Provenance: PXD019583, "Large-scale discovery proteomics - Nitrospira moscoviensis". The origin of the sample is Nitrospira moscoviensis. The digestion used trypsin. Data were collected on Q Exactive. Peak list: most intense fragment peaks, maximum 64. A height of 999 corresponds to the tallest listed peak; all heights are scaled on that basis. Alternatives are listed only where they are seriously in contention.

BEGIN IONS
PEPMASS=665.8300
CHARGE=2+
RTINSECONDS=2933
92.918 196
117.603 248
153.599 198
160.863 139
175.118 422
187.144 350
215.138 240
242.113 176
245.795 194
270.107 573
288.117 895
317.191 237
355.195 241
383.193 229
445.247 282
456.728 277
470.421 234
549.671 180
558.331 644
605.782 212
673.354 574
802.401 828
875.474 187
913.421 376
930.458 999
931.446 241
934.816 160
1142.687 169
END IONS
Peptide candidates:
* ADTLQEDLQAAR, very strong, 99%
Modifications: none
Calculated monoisotopic mass: 1329.6525 Da
Mass error: -5.3 ppm
Explained intensity: 68%
Precursor neutral mass: 1329.645 Da
Assigned peaks: 175.118 [y1] | 187.144 [internal-TL-CO] | 215.138 [internal-TL] | 270.107 [b3-H2O] | 288.117 [b3] | 317.191 [y3] | 383.193 [b4-H2O] | 445.247 [y4] | 456.728 [y8-H2O^2] | 558.331 [y5] | 673.354 [y6] | 802.401 [y7] | 930.458 [y8]